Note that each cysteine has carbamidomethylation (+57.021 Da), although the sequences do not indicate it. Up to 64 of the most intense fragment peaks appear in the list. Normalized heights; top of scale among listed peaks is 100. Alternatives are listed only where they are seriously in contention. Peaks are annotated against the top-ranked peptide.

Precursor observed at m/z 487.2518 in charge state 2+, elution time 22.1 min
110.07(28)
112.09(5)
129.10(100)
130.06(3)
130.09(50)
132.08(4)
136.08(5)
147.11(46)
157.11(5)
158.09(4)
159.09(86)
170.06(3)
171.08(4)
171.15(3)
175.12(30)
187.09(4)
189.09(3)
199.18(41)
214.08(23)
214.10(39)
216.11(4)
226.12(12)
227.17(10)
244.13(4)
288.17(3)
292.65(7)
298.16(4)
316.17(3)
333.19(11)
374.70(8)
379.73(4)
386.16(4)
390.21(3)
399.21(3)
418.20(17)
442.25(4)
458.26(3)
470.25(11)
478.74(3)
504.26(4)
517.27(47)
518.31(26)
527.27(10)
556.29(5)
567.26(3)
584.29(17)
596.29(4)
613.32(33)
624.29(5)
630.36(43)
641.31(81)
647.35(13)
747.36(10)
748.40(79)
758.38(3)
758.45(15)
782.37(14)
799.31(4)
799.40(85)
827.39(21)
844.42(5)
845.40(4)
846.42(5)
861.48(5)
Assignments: 129.10: y1-H2O, 159.09: Imm-W, 799.40: a10, 641.31: b9, 130.09: y1-NH3, 147.11: y1, 613.32: a9, 827.39: b10, 584.29: b8, 333.19: y2, 470.25: b6, 527.27: b7, 292.65: b8²⁺, 556.29: a8, 112.09: Imm-R-NH3, 624.29: b9-NH3, 504.26: y5, 442.25: a6, 316.17: y2-NH3, 478.74: precursor-NH3²⁺, 567.26: b8-NH3, 399.21: b5, 390.21: y3
Proposed sequence: RGGAGAGGGWK
Probability correct: 0.99
Modifications: none
Elemental formula: C41H64N16O12
Mass error: +0.1 ppm
Source protein: Golgi apparatus protein 1 (GLG1, Q92896)
Organism: Homo sapiens
Order not fixed by the main ion series: R1-G5

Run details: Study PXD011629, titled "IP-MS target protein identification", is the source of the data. Peptides were produced with trypsin as the protease. Fragmentation | HCD.